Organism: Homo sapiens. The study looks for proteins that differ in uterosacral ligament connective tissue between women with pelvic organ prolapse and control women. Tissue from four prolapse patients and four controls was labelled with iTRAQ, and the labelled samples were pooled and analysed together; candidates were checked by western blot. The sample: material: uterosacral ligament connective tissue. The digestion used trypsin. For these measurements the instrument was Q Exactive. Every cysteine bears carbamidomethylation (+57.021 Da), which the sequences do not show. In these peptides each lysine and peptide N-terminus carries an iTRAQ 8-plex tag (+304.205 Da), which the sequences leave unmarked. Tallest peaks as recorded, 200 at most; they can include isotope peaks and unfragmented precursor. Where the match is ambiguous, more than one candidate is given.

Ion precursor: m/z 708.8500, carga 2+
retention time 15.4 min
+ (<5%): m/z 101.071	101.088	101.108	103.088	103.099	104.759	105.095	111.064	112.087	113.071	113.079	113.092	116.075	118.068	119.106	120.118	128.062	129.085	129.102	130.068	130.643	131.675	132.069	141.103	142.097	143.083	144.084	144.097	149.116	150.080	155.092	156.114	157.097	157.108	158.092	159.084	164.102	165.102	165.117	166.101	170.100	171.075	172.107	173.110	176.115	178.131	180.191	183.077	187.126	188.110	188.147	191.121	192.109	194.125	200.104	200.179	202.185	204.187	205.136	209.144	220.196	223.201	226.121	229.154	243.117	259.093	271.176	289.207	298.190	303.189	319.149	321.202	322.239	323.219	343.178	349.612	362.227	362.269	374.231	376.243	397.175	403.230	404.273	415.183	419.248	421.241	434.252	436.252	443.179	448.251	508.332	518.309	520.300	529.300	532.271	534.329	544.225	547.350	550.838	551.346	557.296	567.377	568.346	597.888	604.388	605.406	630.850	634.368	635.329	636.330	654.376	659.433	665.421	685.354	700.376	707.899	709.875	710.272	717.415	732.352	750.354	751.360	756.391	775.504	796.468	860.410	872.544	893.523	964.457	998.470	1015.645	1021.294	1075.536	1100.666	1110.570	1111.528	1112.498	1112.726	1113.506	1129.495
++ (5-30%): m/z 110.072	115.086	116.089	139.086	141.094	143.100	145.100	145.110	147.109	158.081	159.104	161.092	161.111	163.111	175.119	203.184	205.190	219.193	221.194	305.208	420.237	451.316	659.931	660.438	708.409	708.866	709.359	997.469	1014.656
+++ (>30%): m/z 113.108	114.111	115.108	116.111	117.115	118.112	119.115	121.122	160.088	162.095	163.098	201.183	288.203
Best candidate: DHQAEEDLR
Estimated probability: 0.99
Modifications: only the fixed ones | Chemical formula: C51[13C]7H93N18[15N]O22 | Theoretical neutral mass: 1415.6948 Da | Precursor mass error: -6.6 ppm | Bond coverage: 8 of 8 | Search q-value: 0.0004 | Stretches of unproven order: none
Peak assignments: imm. Q = 101.07, imm. H = 110.07, imm. R-17 = 112.09, tag reporter = 113.11, tag reporter = 114.11, tag reporter = 115.11, tag reporter = 116.11, tag reporter = 117.12, tag reporter = 118.11, tag reporter = 119.11, tag reporter = 119.12, tag reporter = 120.12, tag reporter = 121.12, y1-18 = 157.11, y1-17 = 158.09, y1 = 175.12, y2-17 = 271.18, y2 = 288.20, y2+i = 289.21, y3 = 403.23, b1 = 420.24, b1+i = 421.24, a2 = 529.30, y4 = 532.27, b2 = 557.30, b3 = 685.35, y6 = 732.35, b4 = 756.39, y7 = 860.41, y8 = 997.47, y8+i = 998.47, b7 = 1129.50